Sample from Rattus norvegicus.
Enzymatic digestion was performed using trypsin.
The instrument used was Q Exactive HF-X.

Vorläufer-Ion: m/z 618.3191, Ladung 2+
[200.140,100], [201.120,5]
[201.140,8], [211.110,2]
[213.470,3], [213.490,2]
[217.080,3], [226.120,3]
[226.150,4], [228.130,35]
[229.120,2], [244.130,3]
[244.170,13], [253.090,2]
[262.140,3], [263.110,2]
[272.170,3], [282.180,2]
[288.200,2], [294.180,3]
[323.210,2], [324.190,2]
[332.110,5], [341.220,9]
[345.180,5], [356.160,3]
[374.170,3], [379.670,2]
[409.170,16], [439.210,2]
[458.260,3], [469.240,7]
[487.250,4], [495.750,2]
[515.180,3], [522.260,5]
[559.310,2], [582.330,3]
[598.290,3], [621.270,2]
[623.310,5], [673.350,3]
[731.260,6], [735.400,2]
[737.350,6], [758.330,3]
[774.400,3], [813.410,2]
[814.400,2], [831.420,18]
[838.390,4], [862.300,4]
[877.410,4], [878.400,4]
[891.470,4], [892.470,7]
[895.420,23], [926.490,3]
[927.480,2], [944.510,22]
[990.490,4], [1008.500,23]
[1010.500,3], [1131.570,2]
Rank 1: NILGTNTIM[Oxidation]DK
Assignment confidence: high
Formula: C51H90N14O19S; Precursor error: +0.7 ppm; Share of listed intensity explained: 71%; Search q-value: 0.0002; Source protein: Heterogeneous nuclear ribonucleoprotein U (Hnrnpu, Q6IMY8); Location: 500-510; Protein's organism: Rattus norvegicus; Measured neutral mass: 1234.624 Da; Termini: one end was not made by the enzyme; Stretches of unproven order: N1-I2, D10-K11
Peak identities:
a2 200.140
b2 228.130
y8 895.420
y9 1008.500
y9-CH4SO 944.510
y8-CH4SO 831.420
y3 409.170
b3 341.220
y6 737.350
y4 522.260
y3-CH4SO 345.180
y5 623.310
y7 838.390
y8-H2O 877.410
y8-NH3 878.400
y9-H2O 990.490
y2-H2O 244.130
y2 262.140
y6-CH4SO 673.350
y7-CH4SO 774.400
int. GTNT 374.170
y4-CH4SO 458.260
y9-H2O++ 495.750
y8-H2O++ 439.210
y5-CH4SO 559.310
b3-H2O 323.210
b3-NH3 324.190
b2-NH3 211.110